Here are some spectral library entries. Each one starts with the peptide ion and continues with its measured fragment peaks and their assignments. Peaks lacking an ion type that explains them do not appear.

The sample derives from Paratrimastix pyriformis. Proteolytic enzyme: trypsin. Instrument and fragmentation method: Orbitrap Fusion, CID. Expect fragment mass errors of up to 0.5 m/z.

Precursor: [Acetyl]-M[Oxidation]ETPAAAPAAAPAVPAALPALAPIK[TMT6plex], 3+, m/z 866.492
420.19 ... 0.11 [b3];
469.91 ... 0.07 [y7++];
586.36 ... 0.29 [y3];
587.34 ... 0.08 [y3 isotope];
654.30 ... 0.03 [b14++];
657.45 ... 0.12 [y4];
659.21 ... 0.15 [b6];
660.17 ... 0.06 [b6 isotope];
730.28 ... 0.42 [b7];
731.32 ... 0.16 [b7 isotope];
779.80 ... 0.17 [y14++];
830.66 ... 0.07 [b18++];
934.93 ... 1.00 [y18++];
938.62 ... 0.22 [y7];
939.68 ... 0.12 [y7 isotope];
969.33 ... 0.03 [b10];
970.32 ... 0.21 [y19++];
1040.51 ... 0.09 [b11];
1041.63 ... 0.06 [b11 isotope];
1090.01 ... 0.19 [y22++];
1290.91 ... 0.06 [y11];
1292.02 ... 0.03 [y11 isotope];
1307.66 ... 0.02 [b14]
Assignment confidence: 99%